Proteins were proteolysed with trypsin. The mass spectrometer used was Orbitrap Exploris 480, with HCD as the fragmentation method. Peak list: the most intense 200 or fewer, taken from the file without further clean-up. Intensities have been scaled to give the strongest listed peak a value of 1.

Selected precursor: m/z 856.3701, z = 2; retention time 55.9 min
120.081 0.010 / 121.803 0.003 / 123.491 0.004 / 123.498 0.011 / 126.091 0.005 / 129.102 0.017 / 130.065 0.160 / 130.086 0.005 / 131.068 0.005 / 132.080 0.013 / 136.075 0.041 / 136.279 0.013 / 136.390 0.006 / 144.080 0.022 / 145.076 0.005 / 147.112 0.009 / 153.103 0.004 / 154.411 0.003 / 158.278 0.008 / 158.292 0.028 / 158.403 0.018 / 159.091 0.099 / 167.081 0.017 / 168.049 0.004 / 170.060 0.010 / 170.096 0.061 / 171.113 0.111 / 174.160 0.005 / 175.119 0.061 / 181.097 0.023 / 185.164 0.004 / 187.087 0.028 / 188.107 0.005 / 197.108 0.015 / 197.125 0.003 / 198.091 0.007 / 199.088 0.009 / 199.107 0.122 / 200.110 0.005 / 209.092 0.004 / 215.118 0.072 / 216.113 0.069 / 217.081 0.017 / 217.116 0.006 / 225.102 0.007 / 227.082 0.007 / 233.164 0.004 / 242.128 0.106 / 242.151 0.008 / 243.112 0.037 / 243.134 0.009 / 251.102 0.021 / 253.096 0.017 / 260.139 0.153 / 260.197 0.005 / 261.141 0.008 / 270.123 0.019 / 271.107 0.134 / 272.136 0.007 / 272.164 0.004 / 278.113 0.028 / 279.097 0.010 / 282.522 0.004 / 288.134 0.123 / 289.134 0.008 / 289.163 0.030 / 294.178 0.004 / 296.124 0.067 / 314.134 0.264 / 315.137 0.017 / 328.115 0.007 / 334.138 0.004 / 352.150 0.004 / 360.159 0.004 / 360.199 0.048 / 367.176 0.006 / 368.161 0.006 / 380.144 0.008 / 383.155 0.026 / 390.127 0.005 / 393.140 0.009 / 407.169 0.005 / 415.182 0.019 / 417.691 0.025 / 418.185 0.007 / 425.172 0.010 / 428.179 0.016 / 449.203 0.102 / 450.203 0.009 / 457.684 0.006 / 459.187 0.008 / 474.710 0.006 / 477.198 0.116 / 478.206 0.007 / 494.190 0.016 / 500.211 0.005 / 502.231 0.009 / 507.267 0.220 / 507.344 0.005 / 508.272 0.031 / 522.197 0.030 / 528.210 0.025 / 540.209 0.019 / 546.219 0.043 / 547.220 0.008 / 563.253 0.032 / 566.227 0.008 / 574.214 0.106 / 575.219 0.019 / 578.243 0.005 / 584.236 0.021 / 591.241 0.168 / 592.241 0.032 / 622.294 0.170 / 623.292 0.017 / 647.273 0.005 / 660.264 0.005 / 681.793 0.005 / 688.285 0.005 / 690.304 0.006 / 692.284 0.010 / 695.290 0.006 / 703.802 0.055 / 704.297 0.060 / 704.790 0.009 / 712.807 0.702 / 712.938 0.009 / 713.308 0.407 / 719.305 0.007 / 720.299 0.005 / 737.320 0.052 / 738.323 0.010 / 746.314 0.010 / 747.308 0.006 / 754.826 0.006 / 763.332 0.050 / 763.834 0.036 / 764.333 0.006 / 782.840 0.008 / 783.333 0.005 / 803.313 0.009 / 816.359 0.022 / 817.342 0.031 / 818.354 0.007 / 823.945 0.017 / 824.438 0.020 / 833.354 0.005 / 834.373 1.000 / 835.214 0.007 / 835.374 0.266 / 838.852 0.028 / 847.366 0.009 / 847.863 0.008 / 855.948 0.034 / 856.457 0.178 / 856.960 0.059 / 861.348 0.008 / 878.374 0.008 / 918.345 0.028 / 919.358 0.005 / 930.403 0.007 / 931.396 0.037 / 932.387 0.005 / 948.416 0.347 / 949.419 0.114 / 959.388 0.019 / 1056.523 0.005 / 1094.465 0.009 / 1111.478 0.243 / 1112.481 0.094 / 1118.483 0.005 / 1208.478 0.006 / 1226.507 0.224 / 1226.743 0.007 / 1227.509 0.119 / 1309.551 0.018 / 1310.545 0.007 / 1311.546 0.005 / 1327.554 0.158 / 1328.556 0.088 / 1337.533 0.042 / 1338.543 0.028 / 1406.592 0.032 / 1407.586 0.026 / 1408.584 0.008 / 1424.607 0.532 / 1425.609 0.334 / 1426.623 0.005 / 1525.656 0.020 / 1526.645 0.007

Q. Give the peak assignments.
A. immonium F = 120.08, immonium Y = 136.08, immonium W = 159.09, int. TP-CO = 171.11, y1 = 175.12, int. TP-H2O = 181.10, int. TP = 199.11, int. TP isotope = 200.11, int. TD = 217.08, int. DY-CO = 251.10, a2 = 260.14, a2 isotope = 261.14, b2-H2O = 270.12, y2-NH3 = 272.14, int. YN = 278.11, int. DY = 279.10, b2 = 288.13, y2 = 289.16, int. PTD-H2O = 296.12, int. PTD = 314.13, int. PTD isotope = 315.14, int. PDD = 328.12, int. DFA = 334.14, y3 = 360.20, b3-H2O = 367.18, int. TDY = 380.14, int. DYN = 393.14, int. TPTD = 415.18, y7++ = 417.69, y8++ = 474.71, int. PTDY = 477.20, int. PTDY isotope = 478.21, int. TDYN = 494.19, y4 = 507.27, y4 isotope = 508.27, int. PDDFA = 546.22, int. PDDFA isotope = 547.22, int. PTDYN = 591.24, int. PTDYN isotope = 592.24, y5 = 622.29, y5 isotope = 623.29, int. PDDFAN = 660.26, y12-H2O++ = 703.80, y12-NH3++ = 704.30, y12++ = 712.81, y12++ isotope = 713.31, y6-H2O = 719.31, y6-NH3 = 720.30, y6 = 737.32, y6 isotope = 738.32, b6-H2O = 746.31, y13++ = 763.33, y13++ isotope = 763.83, y13++ 2nd isotope = 764.33, y7-H2O = 816.36, y7-NH3 = 817.34, y7 = 834.37, y7 isotope = 835.37, prec-H2O++ = 847.37, prec-H2O++ isotope = 847.86, b7-NH3 = 861.35, b7 = 878.37, y8-H2O = 930.40, y8-NH3 = 931.40, y8 = 948.42, y8 isotope = 949.42, y9 = 1111.48, y9 isotope = 1112.48, y10 = 1226.51, y10 isotope = 1227.51, y11-H2O = 1309.55, y11-H2O isotope = 1310.55, y11-H2O 2nd isotope = 1311.55, y11 = 1327.55, y11 isotope = 1328.56, y12-H2O = 1406.59, y12-H2O isotope = 1407.59, y12-H2O 2nd isotope = 1408.58, y12 = 1424.61, y12 isotope = 1425.61, y12 2nd isotope = 1426.62, y13 = 1525.66

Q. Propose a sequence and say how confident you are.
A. WTPTDYNPDDFANR
Estimated confidence: 0.99

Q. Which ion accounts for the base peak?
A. The m/z 834.373 peak is y7, meaning the last 7 residues (PDDFANR), charge 1+.

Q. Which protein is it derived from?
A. Glycine dehydrogenase (decarboxylating) (gcvP, A1B4J2), residues 4 to 17.

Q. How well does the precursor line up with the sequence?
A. The theoretical value, m/z 856.3710, yields a relative error of -1.0 ppm.

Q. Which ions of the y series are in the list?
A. y1, y2, y3, y4, y5, y6, y7, y8, y9, y10, y11, y12 and y13.